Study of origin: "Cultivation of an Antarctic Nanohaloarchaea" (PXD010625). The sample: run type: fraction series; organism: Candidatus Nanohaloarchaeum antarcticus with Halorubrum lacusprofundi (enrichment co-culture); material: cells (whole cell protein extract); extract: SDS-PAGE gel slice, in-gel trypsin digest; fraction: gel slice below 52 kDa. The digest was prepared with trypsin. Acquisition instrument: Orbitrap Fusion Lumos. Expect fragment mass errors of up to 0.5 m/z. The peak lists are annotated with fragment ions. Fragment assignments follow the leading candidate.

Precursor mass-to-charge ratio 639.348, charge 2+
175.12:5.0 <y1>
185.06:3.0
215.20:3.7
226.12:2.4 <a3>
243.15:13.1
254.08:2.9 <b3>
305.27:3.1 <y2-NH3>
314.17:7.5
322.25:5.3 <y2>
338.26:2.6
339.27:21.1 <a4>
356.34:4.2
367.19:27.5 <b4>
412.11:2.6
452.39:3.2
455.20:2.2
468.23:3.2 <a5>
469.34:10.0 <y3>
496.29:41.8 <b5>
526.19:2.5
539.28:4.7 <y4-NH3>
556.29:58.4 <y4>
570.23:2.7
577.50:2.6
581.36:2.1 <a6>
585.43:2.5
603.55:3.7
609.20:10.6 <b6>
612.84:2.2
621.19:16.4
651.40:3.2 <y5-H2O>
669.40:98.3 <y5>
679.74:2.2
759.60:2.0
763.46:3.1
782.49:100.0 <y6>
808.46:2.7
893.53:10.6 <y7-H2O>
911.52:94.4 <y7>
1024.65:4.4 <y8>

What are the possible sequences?
[Gln->pyro-Glu]-QAALEIISFFR
Certainty: 0.99

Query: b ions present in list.
b3, b4, b5 and b6.

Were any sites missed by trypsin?
Missed cleavages: none.